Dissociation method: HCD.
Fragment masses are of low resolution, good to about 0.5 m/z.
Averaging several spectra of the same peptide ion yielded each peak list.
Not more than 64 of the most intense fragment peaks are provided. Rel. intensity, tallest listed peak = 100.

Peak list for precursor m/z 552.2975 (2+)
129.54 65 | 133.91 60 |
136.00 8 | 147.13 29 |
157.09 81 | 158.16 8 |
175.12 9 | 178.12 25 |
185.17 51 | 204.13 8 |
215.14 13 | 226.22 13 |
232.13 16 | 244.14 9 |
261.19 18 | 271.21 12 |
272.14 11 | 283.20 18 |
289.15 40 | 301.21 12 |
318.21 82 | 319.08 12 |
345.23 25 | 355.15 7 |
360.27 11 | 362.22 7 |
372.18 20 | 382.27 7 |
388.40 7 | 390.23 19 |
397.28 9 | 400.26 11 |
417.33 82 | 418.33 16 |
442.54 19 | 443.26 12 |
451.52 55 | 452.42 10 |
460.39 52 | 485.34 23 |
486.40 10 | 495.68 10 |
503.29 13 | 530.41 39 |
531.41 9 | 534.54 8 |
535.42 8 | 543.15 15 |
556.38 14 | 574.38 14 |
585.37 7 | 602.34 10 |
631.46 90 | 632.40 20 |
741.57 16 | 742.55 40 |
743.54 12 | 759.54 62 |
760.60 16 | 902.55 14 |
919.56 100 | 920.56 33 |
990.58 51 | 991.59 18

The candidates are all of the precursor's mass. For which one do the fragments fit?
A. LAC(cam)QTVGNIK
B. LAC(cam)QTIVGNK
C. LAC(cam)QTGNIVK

LAC(cam)QTIVGNK, option B. b and y ions with a match: 11 for A, 14 for B and 11 for C.

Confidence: confident
Annotated peaks:
  147.13 y1
  261.19 y2
  318.21 y3
  417.33 y4
  530.41 y5
  631.46 y6
  759.54 y7
  919.56 y8
  460.39 y8 2+
  990.58 y9
  185.17 b2
  345.23 b3
  574.38 b5
  301.21 y3-NH3
  400.26 y4-NH3
  902.55 y8-NH3
  556.38 b5-H2O
  157.09 a2
  418.33 y4 isotope
  531.41 y5 isotope
  632.40 y6 isotope
  760.60 y7 isotope
  920.56 y8 isotope
  991.59 y9 isotope